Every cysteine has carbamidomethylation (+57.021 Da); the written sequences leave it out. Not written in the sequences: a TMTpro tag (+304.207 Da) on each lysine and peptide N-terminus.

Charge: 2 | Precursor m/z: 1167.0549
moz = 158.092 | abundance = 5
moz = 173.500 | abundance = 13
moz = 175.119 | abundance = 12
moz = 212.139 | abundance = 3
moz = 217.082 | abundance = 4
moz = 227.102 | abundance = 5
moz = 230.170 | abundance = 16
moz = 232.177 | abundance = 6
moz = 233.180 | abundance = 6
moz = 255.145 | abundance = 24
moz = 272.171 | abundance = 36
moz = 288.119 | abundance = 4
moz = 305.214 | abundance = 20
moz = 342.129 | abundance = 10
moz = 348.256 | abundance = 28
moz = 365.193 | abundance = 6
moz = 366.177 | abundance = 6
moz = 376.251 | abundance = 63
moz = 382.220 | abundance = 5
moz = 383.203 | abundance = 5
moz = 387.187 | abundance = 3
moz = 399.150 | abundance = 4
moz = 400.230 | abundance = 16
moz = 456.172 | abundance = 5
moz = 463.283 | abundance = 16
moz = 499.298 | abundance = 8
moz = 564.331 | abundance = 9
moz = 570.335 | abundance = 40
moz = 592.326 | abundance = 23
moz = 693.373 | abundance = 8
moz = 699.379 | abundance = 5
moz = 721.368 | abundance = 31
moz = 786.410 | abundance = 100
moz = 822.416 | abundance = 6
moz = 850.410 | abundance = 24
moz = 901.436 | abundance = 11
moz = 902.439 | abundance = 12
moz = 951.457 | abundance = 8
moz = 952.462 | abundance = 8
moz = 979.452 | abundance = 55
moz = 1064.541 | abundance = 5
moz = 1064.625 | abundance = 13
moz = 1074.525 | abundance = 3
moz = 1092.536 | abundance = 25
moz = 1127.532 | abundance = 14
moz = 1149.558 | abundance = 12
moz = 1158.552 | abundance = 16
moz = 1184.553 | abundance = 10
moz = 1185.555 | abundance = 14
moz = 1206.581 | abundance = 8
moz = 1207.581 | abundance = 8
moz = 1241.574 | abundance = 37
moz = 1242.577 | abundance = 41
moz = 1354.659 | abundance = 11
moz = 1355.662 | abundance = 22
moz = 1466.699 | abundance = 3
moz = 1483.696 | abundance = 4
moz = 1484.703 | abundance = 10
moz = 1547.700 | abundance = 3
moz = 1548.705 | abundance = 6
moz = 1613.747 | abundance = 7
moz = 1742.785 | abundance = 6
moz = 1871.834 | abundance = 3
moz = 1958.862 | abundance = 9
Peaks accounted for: 175.119 [y1] | 272.171 [y2] | 400.230 [y3] | 499.298 [y4] | 570.335 [y5] | 699.379 [y6] | 786.410 [y7] | 901.436 [y8] | 1127.532 [y10] | 1184.553 [y11] | 1241.574 [y12] | 1354.659 [y13] | 1483.696 [y14] | 376.251 [b1] | 463.283 [b2] | 592.326 [b3] | 721.368 [b4] | 850.410 [b5] | 979.452 [b6] | 1092.536 [b7] | 1149.558 [b8] | 1206.581 [b9] | 1547.700 [b12] | 158.092 [y1-NH3] | 255.145 [y2-NH3] | 382.220 [y3-H2O] | 383.203 [y3-NH3] | 1074.525 [b7-H2O] | 348.256 [a1] | 564.331 [a3] | 693.373 [a4] | 822.416 [a5] | 951.457 [a6] | 1064.541 [a7] | 1158.552 [p-NH3++] | 217.082 [int(SE)] | 227.102 [int(PE)] | 288.119 [int(SEA)] | 342.129 [int(PED)] | 387.187 [int(SEAV)] | 399.150 [int(GPED)] | 305.214 [cleaved tag] | 902.439 [y8 isotope] | 952.462 [a6 isotope] | 1185.555 [y11 isotope] | 1207.581 [b9 isotope] | 1242.577 [y12 isotope] | 1548.705 [b12 isotope]
Putative peptide: ASEEEEIGGPEDSEAVQPR
Confidence in the match: 99%
Not ruled out: none in contention
Calculated monoisotopic mass: 2332.0991 Da; Matched intensity: 86%; Precursor neutral mass: 2332.095 Da

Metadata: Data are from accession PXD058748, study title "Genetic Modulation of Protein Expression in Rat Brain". The sample material stems from Rattus norvegicus. Recorded for this sample: material: whole brain. The proteins were cleaved with trypsin. For these measurements the instrument was Orbitrap Fusion and fragmentation was done by HCD.